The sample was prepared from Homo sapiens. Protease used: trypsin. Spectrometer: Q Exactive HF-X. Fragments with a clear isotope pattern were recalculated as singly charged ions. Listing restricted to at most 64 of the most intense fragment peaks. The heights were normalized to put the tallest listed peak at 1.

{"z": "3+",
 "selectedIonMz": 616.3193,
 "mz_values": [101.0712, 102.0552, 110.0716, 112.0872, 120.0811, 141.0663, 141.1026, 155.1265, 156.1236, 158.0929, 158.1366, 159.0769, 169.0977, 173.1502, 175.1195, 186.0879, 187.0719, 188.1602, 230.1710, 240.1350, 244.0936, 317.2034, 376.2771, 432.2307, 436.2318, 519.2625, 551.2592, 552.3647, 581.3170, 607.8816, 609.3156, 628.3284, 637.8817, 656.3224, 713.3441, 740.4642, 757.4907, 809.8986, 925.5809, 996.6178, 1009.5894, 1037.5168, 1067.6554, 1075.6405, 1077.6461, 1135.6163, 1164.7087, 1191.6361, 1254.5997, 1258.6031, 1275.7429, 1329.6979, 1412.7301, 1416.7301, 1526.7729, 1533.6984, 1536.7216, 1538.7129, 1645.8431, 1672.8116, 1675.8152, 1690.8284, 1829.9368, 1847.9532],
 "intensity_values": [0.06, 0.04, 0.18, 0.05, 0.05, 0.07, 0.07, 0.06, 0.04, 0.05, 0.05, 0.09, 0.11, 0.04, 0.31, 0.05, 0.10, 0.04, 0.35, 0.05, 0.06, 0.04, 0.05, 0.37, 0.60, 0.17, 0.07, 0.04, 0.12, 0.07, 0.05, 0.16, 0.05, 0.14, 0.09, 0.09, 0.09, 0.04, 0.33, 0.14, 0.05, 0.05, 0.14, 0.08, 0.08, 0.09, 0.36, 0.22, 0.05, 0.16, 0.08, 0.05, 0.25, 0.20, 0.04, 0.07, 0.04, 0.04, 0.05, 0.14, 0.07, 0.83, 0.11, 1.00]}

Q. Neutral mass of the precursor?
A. Result 1845.936 Da; calc: (m/z − 1.00728) × 3.

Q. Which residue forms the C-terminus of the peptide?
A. R, arginine.

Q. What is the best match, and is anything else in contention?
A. (tmt)-SDSHGPK(tmt)EDGGFR (99%)

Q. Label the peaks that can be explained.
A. 436.2318 is y4, 432.2307 is b2, 230.1710 is cleaved tag, 175.1195 is y1, 1191.6361 is y9, 110.0716 is immonium H, 519.2625 is b3, 628.3284 is a4, 656.3224 is b4, 713.3441 is b5, 551.2592 is y5, 158.0929 is y1-NH3, 120.0811 is immonium F, 112.0872 is immonium R-NH3, 317.2034 is b1, 102.0552 is immonium E

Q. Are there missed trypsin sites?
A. Cleavage did not occur after K7; the total is 1.